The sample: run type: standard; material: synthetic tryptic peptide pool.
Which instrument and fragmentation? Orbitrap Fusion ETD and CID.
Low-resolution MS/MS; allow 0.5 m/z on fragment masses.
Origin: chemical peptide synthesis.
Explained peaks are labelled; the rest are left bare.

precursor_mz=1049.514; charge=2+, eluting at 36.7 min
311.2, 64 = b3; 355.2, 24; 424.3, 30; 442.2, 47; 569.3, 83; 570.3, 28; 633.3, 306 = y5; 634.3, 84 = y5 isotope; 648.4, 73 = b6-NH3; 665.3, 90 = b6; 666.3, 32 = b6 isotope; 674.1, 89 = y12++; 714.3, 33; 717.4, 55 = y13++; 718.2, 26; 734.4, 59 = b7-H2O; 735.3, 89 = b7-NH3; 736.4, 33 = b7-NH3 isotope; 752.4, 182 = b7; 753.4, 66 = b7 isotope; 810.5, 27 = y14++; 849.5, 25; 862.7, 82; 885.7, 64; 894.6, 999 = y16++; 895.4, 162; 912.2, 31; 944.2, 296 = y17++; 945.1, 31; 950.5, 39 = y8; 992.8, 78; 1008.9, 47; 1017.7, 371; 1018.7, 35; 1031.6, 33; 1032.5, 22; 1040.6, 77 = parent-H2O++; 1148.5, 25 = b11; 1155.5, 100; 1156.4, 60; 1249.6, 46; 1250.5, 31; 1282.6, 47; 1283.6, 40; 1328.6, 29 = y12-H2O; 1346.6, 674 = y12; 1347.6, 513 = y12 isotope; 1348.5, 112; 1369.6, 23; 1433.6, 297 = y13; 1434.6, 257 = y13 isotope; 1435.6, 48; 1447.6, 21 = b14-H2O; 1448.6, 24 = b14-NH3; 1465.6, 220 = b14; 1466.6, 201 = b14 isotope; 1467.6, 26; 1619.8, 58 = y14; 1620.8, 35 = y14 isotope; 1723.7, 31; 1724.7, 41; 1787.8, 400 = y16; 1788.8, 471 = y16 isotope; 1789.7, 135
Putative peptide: NPVPAWSPPTTTTDPM(ox)LEK (0.99)
Elemental formula: C93H144N22O31S; Calculated mass: 2097.0089 Da; Share of listed intensity explained: 75%; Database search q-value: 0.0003; Observed mass: 2097.013 Da